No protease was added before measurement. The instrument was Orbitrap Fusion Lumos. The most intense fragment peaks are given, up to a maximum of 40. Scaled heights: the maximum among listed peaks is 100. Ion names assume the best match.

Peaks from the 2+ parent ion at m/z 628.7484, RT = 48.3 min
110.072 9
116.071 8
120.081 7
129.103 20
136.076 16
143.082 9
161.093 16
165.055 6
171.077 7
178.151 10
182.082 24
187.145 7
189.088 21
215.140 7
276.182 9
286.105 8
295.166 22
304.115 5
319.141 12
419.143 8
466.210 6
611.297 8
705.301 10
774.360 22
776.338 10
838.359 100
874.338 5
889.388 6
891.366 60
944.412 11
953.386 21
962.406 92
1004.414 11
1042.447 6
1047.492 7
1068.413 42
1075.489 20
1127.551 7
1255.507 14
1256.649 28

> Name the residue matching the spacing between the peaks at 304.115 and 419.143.
The spacing of 115.028 matches aspartate (D), whose residue mass is 115.027.

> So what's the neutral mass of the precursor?
(m/z − 1.00728) × 2 = 1255.482 Da.

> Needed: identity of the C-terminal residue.
The residue is tyrosine (Y).

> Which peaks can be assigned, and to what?
182.082 [y1]; 319.141 [y2]; 466.210 [y3]; 838.359 [y6]; 953.386 [y7]; 1068.413 [y8]; 189.088 [b2]; 304.115 [b3]; 419.143 [b4]; 774.360 [y6-CH4SO]; 889.388 [y7-CH4SO]; 1004.414 [y8-CH4SO]; 171.077 [b2-H2O]; 286.105 [b3-H2O]; 161.093 [a2]; 110.072 [immonium H]; 120.081 [immonium F]; 136.076 [immonium Y]

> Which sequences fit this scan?
* STDDPM(ox)QFHY, confident, 99%
Likely co-fragmented peptide: RMDSTNADALY (2+), giving 295.166 [y2]; 705.301 [b6]; 776.338 [b7]; 891.366 [b8]; 962.406 [b9]; 1075.489 [b10]